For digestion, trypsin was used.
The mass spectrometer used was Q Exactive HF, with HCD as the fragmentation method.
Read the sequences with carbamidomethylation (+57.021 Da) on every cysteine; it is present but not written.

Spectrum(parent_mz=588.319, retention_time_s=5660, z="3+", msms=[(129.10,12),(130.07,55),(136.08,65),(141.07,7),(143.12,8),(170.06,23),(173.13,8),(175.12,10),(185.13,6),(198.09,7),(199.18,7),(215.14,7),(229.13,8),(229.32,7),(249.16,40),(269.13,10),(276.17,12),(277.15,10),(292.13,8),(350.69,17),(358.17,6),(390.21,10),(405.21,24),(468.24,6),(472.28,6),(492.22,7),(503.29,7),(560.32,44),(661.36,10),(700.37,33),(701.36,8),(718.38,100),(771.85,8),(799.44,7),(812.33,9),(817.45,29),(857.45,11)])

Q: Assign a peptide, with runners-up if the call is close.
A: LYQLAAGGTAVGTGLNTR (confident, 99%)

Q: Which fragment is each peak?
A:
* 136.08 = immonium Y
* 175.12 = y(1)
* 185.13 = int(LA)
* 249.16 = a(2)
* 276.17 = y(2)
* 277.15 = b(2)
* 292.13 = int(YQ)
* 350.69 = y(7)-18^2
* 390.21 = y(3)
* 405.21 = b(3)
* 503.29 = y(4)
* 560.32 = y(5)
* 661.36 = y(6)
* 700.37 = b(7)-17
* 701.36 = y(7)-17
* 718.38 = y(7)
* 799.44 = y(8)-18
* 817.45 = y(8)
* 857.45 = b(9)-18

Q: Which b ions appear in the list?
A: b2 and b3.

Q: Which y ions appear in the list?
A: y1, y2, y3, y4, y5, y6, y7 and y8.

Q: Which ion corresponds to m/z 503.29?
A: m/z 503.29: y(4), the last 4 residues (LNTR), charge 1+.

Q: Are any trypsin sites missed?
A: No missed cleavages.